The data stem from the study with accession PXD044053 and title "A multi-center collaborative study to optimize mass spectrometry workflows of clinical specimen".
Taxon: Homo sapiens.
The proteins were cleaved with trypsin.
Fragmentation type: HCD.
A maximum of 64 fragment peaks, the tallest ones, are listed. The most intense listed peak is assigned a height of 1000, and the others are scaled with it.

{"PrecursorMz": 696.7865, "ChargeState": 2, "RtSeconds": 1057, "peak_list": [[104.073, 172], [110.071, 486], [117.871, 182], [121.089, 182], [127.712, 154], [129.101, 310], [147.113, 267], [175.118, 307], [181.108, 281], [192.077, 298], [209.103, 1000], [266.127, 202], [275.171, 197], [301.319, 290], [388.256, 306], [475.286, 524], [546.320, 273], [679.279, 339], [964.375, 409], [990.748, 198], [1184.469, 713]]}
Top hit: AHGYGEESEEER
Probability: 0.85
Mods: none | Precursor error: -0.4 ppm | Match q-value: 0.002 | Protein: Secretogranin-1 (CHGB, P05060) | Protein's organism: Homo sapiens | Specificity: one end was not made by the enzyme | Order taken from the database: A1-H2, G5-E11
Peak annotations: 175.118 y1, 964.375 y8, 1184.469 y10, 209.103 b2, 266.127 b3, 181.108 a2, 110.071 immonium H